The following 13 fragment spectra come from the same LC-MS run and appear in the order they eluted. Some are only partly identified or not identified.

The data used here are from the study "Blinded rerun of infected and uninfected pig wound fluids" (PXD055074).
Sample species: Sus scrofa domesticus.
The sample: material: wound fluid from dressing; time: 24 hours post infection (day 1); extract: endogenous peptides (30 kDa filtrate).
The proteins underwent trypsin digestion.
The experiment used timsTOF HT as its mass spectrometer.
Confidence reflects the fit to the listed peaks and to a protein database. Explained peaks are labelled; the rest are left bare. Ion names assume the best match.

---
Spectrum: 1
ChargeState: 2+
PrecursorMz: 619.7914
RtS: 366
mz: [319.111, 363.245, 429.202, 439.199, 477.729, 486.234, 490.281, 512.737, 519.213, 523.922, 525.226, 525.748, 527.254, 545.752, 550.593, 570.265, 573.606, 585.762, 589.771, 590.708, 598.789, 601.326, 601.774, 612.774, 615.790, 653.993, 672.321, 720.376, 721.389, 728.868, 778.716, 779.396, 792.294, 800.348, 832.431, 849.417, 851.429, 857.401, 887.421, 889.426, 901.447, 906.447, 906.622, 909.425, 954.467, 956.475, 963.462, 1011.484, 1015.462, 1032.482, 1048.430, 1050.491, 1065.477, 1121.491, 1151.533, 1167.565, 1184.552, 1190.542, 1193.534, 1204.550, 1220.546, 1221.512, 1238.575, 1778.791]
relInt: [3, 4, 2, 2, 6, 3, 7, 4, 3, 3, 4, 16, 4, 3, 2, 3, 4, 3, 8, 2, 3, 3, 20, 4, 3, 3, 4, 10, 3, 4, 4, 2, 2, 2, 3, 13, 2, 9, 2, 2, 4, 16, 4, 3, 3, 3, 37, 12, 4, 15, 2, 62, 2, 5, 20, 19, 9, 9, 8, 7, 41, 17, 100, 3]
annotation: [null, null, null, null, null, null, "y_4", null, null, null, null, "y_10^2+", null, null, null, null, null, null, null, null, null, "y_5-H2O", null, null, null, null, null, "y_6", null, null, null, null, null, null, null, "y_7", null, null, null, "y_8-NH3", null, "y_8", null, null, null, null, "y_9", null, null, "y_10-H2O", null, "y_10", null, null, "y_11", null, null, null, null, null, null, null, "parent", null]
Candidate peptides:
#1 STSGGETEETLK 0.99

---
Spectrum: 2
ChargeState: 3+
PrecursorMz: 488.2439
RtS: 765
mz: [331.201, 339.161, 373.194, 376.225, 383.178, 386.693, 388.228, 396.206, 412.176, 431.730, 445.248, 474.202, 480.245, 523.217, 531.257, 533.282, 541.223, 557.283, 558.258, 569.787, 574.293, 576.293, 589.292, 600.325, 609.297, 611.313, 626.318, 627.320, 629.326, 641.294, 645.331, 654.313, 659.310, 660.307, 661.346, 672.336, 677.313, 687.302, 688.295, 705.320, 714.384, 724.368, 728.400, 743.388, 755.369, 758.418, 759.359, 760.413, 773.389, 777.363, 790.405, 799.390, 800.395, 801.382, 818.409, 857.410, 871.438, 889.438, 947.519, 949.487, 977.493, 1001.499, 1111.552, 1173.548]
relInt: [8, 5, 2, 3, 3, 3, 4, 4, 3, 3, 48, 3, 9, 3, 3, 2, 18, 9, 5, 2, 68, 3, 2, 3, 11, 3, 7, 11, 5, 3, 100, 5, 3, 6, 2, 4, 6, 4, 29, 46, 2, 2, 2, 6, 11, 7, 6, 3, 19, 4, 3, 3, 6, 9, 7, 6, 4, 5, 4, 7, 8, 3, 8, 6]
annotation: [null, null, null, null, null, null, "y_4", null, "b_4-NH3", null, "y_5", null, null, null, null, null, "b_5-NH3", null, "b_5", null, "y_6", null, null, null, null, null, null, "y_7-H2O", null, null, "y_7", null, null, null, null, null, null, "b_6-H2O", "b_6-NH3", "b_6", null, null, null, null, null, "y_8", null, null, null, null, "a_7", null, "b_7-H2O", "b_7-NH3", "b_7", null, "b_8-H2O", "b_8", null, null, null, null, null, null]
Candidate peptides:
#1 QDKGEFLAEGGGVR 0.90

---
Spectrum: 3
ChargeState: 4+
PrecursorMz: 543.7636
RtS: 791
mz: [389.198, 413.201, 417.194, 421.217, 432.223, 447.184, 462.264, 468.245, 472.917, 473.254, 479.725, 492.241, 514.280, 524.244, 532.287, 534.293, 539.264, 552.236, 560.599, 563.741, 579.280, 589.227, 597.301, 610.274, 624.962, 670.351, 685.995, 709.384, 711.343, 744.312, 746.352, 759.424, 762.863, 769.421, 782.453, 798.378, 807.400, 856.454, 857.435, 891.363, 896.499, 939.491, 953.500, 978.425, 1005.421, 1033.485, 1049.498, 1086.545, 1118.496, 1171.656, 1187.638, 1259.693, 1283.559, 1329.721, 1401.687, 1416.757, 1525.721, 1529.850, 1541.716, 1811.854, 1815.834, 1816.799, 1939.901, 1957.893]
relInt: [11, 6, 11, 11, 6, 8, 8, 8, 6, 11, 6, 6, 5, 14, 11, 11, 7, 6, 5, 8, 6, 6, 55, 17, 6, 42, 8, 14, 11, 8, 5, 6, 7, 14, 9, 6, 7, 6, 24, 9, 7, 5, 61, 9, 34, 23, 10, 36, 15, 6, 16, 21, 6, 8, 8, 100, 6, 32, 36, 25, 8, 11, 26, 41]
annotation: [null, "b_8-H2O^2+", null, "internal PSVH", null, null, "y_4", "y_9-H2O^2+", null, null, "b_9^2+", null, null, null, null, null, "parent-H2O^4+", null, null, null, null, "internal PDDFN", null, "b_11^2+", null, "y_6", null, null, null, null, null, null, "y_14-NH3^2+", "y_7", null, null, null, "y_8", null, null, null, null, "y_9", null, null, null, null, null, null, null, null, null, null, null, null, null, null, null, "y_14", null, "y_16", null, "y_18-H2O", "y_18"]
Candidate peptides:
#1 TLAAHHPDDFNPSVHASLDK 0.90

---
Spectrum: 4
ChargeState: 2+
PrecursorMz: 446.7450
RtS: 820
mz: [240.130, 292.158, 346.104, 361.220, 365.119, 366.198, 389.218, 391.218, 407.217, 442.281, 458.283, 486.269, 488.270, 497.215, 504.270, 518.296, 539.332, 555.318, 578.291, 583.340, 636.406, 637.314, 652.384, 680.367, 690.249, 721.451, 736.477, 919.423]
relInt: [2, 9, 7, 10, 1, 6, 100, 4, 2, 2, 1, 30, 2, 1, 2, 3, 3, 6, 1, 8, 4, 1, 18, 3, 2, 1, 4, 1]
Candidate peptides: no reliable match

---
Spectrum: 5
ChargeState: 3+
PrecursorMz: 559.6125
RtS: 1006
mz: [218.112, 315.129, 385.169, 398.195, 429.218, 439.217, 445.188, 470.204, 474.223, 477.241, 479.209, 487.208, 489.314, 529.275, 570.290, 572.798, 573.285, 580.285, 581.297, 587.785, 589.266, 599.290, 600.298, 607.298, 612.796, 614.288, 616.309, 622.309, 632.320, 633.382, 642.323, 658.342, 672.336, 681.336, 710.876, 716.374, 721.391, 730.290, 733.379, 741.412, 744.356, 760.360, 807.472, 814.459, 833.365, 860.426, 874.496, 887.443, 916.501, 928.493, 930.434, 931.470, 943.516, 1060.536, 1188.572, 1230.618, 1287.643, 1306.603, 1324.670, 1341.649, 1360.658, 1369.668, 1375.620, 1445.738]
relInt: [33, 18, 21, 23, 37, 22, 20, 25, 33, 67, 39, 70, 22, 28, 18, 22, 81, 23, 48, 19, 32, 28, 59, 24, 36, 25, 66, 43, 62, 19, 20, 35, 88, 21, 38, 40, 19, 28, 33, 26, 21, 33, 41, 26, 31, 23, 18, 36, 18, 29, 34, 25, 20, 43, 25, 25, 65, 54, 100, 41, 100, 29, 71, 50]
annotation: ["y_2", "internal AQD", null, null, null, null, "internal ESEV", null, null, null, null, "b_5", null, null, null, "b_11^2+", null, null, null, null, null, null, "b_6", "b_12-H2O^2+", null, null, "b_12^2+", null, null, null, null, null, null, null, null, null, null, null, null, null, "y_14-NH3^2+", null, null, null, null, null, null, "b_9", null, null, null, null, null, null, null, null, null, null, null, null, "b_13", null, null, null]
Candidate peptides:
#1 TAQDALTSVKESEVAQ 0.75

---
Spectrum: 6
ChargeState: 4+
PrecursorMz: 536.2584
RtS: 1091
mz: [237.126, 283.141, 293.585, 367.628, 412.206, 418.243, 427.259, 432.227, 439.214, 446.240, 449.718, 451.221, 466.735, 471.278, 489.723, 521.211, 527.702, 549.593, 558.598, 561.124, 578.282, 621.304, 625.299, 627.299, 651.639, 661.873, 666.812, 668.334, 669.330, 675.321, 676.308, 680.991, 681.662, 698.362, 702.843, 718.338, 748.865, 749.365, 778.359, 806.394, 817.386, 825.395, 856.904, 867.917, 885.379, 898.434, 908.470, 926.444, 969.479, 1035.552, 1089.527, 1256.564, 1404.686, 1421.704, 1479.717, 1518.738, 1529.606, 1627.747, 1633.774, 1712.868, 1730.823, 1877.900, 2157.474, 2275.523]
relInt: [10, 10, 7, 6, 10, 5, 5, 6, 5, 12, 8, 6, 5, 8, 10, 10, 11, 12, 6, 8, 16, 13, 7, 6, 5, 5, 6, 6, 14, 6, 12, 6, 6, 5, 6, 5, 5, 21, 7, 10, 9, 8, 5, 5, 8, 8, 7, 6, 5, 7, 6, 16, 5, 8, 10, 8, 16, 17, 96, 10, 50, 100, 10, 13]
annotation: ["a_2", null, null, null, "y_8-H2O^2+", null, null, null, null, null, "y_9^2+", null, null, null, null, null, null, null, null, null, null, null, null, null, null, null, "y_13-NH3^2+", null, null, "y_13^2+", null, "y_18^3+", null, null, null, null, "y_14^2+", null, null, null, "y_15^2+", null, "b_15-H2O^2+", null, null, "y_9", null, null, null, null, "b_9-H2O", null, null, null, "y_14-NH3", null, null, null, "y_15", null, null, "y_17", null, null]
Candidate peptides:
#1 TYFPHFNLSHGSDQVKAHG 0.65

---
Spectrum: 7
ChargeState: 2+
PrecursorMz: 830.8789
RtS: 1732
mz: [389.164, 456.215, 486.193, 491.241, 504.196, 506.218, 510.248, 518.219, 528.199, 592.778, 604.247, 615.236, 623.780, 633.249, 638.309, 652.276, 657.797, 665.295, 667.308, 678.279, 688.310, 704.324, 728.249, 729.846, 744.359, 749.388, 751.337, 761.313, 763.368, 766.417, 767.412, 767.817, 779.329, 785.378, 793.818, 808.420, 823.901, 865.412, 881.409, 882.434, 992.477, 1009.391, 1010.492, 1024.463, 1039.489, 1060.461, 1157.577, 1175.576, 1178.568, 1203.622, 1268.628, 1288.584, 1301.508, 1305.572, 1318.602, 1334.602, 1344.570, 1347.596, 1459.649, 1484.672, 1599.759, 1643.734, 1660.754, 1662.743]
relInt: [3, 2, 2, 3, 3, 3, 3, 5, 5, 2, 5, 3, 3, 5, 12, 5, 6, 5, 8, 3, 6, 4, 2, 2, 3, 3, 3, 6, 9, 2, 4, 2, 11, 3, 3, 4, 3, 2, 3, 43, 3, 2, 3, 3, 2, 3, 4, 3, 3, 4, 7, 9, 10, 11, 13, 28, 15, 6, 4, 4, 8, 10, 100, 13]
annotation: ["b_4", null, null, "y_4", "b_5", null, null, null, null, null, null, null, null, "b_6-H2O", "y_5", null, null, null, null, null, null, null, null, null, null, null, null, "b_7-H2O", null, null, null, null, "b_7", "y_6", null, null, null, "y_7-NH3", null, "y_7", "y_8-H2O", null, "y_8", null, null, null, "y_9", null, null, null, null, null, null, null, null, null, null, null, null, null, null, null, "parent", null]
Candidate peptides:
#1 TTADDFQPFFNEKT 0.99

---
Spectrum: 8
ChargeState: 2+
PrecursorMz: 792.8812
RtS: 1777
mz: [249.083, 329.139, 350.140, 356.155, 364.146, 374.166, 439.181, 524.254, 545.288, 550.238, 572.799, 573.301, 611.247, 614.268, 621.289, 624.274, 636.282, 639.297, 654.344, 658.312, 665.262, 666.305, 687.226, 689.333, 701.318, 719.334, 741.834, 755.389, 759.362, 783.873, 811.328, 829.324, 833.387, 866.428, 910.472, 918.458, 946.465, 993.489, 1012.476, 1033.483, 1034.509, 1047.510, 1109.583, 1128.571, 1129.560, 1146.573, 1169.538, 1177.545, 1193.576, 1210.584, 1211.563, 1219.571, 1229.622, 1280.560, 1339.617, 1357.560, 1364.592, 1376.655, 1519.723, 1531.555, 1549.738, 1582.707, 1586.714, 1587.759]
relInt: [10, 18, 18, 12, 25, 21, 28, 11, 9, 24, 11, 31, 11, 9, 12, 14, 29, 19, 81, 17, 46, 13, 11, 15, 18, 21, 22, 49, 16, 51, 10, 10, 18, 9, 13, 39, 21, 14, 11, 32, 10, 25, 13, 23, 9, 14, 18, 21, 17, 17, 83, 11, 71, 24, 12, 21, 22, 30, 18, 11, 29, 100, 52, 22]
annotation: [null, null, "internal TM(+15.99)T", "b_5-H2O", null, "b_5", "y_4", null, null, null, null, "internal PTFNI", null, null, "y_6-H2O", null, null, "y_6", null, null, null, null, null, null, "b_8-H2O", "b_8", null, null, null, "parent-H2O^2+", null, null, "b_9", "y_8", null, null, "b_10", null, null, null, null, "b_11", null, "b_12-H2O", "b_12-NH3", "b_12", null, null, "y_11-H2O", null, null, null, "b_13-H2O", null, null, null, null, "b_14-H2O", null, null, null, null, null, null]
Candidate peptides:
#1 STGGAPTFNITVTM(+15.99)TA 0.90

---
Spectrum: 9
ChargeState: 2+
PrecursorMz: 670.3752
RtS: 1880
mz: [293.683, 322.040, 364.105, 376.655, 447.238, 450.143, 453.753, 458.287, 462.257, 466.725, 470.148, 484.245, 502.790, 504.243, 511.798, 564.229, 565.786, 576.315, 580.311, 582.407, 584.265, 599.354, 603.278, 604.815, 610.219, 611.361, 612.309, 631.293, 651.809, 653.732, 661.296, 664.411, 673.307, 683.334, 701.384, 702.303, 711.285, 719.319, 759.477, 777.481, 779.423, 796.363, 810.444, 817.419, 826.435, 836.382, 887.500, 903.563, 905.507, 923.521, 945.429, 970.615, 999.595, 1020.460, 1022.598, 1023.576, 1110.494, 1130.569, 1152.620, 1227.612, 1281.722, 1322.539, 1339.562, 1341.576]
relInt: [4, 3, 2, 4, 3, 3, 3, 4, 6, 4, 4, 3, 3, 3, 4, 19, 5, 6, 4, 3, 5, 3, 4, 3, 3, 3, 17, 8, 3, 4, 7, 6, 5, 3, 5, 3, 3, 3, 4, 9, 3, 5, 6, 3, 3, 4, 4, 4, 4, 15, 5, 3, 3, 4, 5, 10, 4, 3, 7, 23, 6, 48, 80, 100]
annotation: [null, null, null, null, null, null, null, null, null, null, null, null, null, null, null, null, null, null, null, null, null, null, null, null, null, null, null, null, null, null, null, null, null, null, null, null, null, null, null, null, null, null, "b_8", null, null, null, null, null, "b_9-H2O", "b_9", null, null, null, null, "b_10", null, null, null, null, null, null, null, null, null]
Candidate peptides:
#1 VPQVSTPTLVEVA 0.55

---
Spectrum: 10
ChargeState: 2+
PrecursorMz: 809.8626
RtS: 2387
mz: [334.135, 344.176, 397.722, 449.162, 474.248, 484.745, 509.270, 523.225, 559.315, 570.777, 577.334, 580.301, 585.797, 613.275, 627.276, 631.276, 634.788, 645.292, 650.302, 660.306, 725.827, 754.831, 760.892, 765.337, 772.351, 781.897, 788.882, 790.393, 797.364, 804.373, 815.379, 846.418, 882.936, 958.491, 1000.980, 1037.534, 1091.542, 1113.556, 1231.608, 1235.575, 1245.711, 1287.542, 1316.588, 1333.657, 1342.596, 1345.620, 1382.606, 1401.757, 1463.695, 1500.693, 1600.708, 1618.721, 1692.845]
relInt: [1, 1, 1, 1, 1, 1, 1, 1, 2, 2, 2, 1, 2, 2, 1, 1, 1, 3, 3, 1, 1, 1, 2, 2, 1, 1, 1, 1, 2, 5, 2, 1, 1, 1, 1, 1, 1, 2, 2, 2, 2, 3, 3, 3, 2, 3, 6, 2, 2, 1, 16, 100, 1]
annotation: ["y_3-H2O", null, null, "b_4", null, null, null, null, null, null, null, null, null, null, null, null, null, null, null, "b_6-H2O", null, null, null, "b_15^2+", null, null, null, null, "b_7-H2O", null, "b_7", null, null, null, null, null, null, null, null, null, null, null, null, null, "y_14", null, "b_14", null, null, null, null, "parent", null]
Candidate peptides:
#1 EFDGKTHPGGPGSDFA 0.80

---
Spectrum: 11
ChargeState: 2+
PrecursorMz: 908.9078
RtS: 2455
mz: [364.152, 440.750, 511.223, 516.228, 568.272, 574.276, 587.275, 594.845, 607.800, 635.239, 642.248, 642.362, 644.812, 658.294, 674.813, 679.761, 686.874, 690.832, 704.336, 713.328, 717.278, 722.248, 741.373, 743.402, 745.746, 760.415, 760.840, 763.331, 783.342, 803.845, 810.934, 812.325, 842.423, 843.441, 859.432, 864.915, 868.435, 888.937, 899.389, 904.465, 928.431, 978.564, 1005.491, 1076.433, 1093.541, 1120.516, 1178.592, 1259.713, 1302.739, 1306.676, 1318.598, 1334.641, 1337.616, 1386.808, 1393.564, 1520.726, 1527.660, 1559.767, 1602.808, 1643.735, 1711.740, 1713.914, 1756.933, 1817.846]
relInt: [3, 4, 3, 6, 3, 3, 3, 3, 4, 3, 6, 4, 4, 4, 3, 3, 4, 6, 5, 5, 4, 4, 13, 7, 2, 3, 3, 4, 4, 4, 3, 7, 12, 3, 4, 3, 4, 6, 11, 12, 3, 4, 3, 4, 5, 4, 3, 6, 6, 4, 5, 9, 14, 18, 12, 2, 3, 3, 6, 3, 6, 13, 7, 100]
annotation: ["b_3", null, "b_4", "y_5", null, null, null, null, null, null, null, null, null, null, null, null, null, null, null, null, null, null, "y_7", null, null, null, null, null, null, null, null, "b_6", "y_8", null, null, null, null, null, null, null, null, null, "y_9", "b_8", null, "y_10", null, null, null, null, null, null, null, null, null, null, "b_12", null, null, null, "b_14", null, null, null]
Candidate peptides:
#1 FTDFWDYTPKPEPSS 0.90

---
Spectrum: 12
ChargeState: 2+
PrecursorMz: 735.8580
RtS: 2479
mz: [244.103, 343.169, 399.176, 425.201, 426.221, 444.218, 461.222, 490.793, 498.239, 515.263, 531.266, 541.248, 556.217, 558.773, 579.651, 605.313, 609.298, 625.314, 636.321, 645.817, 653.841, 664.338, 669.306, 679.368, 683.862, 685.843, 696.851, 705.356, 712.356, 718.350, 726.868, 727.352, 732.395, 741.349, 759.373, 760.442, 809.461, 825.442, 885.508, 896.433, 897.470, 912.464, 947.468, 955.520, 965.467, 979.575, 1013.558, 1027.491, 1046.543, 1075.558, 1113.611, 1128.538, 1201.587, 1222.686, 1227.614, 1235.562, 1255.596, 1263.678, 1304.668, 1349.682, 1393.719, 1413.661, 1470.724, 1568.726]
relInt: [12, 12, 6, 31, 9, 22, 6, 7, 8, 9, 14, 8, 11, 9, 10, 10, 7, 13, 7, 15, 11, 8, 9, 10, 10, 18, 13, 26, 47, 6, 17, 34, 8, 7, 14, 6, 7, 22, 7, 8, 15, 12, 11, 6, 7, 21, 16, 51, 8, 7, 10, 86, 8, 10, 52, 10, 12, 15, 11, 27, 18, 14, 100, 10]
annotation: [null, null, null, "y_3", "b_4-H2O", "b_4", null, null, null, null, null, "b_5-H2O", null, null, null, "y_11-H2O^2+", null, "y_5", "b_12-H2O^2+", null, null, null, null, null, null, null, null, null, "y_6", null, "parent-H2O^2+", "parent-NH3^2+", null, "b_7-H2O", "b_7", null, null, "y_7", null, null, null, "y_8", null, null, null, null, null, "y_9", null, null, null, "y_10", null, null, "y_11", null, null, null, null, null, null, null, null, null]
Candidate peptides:
#1 GWVTDSISSLKDY 0.99

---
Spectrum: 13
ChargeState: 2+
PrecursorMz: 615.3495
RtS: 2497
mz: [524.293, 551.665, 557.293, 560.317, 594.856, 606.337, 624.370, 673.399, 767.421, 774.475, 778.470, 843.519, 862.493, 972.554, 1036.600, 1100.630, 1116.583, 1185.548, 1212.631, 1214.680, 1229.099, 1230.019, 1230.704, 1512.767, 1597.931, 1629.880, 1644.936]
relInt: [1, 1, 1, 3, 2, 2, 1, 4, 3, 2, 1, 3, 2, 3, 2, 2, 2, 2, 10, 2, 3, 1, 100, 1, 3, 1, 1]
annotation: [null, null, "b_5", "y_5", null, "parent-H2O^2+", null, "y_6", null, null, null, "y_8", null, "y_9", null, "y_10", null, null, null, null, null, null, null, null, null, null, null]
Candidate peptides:
#1 EKEAVLGLWGK 0.85